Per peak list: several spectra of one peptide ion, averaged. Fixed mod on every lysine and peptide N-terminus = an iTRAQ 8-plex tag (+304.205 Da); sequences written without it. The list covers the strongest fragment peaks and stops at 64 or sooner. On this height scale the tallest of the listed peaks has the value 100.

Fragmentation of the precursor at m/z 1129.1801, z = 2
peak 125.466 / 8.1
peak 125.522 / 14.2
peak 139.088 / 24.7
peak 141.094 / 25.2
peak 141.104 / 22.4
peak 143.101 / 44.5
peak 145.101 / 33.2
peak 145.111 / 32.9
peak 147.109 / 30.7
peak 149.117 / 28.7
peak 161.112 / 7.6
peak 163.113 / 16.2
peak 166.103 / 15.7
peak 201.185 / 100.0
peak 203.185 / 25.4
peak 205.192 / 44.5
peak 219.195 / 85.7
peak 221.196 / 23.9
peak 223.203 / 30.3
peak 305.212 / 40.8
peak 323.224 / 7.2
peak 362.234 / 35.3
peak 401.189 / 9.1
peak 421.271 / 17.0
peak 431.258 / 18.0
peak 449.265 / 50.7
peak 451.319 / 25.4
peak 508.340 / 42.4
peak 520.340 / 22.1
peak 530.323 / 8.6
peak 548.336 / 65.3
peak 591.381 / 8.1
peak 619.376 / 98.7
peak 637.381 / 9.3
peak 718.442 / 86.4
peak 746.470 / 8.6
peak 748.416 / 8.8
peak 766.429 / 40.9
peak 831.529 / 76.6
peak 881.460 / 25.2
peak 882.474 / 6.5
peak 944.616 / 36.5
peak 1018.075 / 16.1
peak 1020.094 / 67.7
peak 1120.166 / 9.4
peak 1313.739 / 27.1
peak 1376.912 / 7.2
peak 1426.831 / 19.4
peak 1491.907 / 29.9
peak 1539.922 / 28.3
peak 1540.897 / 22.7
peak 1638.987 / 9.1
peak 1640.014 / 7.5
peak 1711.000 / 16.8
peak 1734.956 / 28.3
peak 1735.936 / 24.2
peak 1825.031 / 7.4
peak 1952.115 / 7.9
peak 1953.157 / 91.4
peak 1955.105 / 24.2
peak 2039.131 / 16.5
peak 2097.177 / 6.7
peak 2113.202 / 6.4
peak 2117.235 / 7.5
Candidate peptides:
- GSVAVLIKDEEGK 0.99
Modifications: only the fixed ones; Chemical formula: C79[13C]21H173N24[15N]3O30; Monoisotopic mass: 2256.3457 Da; Matched intensity: 46%; Backbone bonds with an ion: 12 of 12; Source protein: DNA-binding transcriptional dual regulator CRP (crp, P0ACJ8); Residues: 46-58; Organism: Escherichia coli; Order taken from the database: none
Fragment annotation:
* 619.38 = b4
* 718.44 = b5
* 831.53 = b6
* 548.34 = b3
* 449.27 = b2
* 508.34 = y2
* 766.43 = y4
* 305.21 = tag ion
* 944.62 = b7
* 362.23 = b1
* 1539.92 = y8
* 1313.74 = y6
* 451.32 = y1
* 881.46 = y5
* 520.34 = a3
* 1426.83 = y7
* 431.26 = b2-H2O
* 421.27 = a2
* 1120.17 = precursor-H2O^2
* 637.38 = y3
* 1638.99 = y9
* 748.42 = y4-H2O
* 530.32 = b3-H2O
* 746.47 = b9^2
* 591.38 = a4
* 1640.01 = y9 M+1
* 1376.91 = b8
* 882.47 = y5 M+1

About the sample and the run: The sample comes from Escherichia coli. MS/MS fragmentation: HCD.